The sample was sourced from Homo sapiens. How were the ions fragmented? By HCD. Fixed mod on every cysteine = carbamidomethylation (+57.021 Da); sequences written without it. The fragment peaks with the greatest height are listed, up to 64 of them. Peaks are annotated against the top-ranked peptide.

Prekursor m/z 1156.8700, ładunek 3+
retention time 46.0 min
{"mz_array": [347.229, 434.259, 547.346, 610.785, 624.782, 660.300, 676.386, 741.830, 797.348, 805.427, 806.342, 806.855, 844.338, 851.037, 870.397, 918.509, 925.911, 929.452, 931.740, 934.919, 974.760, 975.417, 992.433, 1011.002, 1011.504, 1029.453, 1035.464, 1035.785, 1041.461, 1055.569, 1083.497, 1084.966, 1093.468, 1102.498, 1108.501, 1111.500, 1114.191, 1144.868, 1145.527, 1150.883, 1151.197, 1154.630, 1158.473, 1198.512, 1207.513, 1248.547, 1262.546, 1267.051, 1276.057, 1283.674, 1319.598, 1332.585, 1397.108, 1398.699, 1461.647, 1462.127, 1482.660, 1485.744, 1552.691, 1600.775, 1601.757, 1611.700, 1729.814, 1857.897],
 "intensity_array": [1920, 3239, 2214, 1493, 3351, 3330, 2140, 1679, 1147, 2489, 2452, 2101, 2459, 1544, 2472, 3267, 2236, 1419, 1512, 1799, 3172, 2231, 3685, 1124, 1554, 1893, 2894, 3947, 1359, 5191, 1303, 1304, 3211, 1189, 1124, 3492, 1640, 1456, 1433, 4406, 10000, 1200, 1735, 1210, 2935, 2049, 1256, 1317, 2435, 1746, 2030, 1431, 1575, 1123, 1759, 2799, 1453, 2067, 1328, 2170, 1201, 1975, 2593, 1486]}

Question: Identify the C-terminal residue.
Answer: Lysine, K.

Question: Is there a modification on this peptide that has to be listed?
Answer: Negative.

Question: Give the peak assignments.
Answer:
347.23	y3
434.26	y4
547.35	y5
624.78	b11^2
660.30	b12^2
676.39	y6
741.83	b13^2
797.35	b14-H2O^2
805.43	y7
806.34	b14^2
844.34	b7
870.40	b15^2
918.51	y8
925.91	b16-H2O^2
929.45	y16^2
934.92	b16^2
992.43	b17^2
1055.57	y9
1083.50	a10
1084.97	b19-NH3^2
1093.47	b19^2
1102.50	y19-NH3^2
1111.50	b10
1150.88	prec-H2O^3
1151.20	prec-NH3^3
1154.63	y10
1198.51	b21-H2O^2
1207.51	b21^2
1248.55	b11
1267.05	b22-H2O^2
1276.06	b22^2
1283.67	y11
1319.60	b12
1332.59	b23^2
1397.11	b24^2
1398.70	y12
1461.65	b25^2
1482.66	b13
1485.74	y13
1552.69	b27-H2O^2
1600.78	y14
1611.70	b14
1729.81	y15
1857.90	y16

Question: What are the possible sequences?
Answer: {"EGEQEDRPGLHAYEKEDSDEVHLEELSLSK": "98%"}

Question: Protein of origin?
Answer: Lymphocyte-specific protein 1 (LSP1, P33241), residues 113 to 142.

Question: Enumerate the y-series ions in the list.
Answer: y3, y4, y5, y6, y7, y8, y9, y10, y11, y12, y13, y14, y15 and y16.

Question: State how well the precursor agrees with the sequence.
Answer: Taking 1156.8728 as the calculated m/z, the error equals -2.4 ppm.

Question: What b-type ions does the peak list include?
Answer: b7, b10, b11, b12, b13, b14, b15, b16, b17, b19, b21, b22, b23, b24 and b25.